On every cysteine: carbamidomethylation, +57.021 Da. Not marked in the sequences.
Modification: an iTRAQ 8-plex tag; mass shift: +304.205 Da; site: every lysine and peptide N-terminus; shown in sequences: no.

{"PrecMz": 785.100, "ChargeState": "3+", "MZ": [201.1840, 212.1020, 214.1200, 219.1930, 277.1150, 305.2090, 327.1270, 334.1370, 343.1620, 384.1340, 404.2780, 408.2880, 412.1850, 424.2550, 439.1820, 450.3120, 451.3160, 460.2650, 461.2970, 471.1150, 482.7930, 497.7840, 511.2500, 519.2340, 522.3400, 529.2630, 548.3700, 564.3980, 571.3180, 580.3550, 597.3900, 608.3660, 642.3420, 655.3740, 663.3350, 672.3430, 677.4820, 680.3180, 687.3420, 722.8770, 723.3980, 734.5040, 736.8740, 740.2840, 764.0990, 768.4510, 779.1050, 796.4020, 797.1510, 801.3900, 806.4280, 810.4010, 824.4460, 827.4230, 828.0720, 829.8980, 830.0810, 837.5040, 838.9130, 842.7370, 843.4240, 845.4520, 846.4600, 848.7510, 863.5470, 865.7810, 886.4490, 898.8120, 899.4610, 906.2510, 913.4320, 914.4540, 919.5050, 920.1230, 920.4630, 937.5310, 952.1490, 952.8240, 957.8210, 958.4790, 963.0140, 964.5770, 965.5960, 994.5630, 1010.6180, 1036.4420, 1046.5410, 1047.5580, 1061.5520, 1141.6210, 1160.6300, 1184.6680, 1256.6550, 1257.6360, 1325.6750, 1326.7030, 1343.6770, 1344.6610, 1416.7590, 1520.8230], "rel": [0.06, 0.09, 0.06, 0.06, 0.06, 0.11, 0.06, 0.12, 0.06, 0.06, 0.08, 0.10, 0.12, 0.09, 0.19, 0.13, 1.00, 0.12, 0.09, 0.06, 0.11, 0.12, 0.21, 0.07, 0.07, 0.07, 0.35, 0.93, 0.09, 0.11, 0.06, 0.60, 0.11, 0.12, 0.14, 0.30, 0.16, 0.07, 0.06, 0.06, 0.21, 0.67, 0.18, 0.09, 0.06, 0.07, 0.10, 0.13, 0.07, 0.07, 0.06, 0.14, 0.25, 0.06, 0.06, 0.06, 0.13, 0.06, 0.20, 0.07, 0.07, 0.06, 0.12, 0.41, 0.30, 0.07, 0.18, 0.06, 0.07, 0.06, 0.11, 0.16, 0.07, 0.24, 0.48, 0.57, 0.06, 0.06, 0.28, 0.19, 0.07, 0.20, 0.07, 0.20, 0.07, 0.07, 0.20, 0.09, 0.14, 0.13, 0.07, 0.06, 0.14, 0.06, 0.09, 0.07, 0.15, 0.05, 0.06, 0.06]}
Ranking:
* SM(+15.99)LATIGFDSFEGLIK 99%
Molecular formula: C93[13C]14H173N23[15N]2O31S
Bonds covered: 12 of 15
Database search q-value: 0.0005
Fragment ions: {"intact tag": 305.21, "internal-FEG": 334.14, "y1": 451.32, "y2": 564.40, "y3": 677.48, "b4": 723.40, "y4": 734.50, "precursor-H2O³⁺": 779.11, "b5-H2O": 806.43, "b5": 824.45, "y5": 863.55, "b6": 937.53, "b7": 994.56, "y6": 1010.62, "b8": 1141.62, "b9": 1256.66, "b10-H2O": 1325.68, "b10": 1343.68, "y10": 1416.76}

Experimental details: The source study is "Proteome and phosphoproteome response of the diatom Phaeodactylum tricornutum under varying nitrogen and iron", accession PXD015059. The sample was sourced from Phaeodactylum tricornutum. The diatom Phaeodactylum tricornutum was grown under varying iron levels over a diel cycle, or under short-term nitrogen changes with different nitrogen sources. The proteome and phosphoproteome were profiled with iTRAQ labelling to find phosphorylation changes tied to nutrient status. The sample: material: cells. The protease used was trypsin. Note that the instrument was LTQ Orbitrap Velos.